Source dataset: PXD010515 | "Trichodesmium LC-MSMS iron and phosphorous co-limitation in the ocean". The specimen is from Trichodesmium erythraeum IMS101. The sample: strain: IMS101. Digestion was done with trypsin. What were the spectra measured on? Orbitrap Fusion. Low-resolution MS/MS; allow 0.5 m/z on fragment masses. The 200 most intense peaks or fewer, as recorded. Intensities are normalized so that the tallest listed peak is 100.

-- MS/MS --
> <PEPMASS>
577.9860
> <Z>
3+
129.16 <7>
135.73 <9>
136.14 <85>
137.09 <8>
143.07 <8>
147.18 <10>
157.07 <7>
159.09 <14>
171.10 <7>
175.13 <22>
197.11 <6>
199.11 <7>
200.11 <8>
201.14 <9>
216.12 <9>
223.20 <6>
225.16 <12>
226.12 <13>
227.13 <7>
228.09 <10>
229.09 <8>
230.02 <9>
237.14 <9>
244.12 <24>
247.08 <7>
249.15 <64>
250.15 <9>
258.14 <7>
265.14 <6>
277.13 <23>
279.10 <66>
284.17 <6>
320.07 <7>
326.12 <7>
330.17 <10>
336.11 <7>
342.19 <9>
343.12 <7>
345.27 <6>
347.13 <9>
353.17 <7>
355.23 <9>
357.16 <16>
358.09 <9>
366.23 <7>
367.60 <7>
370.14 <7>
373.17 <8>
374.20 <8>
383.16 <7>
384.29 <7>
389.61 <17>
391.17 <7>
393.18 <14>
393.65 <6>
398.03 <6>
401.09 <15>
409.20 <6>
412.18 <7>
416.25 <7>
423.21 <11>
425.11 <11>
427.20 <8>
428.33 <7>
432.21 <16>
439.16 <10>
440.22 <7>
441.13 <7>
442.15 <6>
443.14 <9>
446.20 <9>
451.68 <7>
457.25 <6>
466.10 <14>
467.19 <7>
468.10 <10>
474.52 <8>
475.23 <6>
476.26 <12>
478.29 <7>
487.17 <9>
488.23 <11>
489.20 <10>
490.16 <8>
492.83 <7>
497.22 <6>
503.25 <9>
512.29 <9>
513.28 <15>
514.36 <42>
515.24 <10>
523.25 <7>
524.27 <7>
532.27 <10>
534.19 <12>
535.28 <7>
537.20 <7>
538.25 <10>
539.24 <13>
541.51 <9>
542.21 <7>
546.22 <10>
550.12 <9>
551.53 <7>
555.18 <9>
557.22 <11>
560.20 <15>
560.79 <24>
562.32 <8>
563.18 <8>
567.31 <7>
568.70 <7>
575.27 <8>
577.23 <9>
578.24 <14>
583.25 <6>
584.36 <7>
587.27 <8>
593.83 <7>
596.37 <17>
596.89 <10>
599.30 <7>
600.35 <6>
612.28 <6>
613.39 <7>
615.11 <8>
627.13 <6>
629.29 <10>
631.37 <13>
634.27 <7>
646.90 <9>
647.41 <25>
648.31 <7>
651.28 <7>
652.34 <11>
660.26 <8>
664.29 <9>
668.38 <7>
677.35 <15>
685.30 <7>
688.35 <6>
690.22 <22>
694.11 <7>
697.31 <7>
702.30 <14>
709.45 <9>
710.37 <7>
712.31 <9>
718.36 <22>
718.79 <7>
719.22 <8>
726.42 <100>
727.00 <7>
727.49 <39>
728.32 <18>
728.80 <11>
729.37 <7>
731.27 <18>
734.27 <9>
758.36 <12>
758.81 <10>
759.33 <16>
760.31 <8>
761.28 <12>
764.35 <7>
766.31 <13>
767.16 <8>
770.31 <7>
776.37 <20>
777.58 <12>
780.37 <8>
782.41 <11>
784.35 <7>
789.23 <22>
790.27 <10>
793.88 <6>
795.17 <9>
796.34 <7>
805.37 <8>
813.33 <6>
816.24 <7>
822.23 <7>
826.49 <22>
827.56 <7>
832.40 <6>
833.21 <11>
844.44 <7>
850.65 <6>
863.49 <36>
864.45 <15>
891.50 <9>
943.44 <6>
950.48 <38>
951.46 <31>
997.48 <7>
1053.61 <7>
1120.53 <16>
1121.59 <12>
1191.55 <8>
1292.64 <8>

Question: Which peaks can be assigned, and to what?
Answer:
  136.14 Imm-Y
  157.07 y(1)-H2O
  175.13 y(1)
  249.15 a(2)
  277.13 b(2)
  412.18 a(3)
  432.21 y(7)^2
  513.28 a(4)
  514.36 y(4)
  515.24 y(4) isotope
  532.27 y(9)^2
  560.79 y(10)^2
  596.37 y(11)^2
  612.28 b(5)
  629.29 y(5)
  646.90 y(12)^2
  651.28 b(6)-H2O
  709.45 y(6)-NH3
  726.42 y(6)
  782.41 b(7)
  863.49 y(7)
  864.45 y(7) isotope
  950.48 y(8)
  1292.64 y(12)

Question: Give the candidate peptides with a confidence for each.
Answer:
#1 YLYTAGISHPDLLIR - 99%

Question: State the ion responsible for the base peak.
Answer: The peak at m/z 726.42 comes from y(6), that is, the last 6 residues (PDLLIR), charge 1+.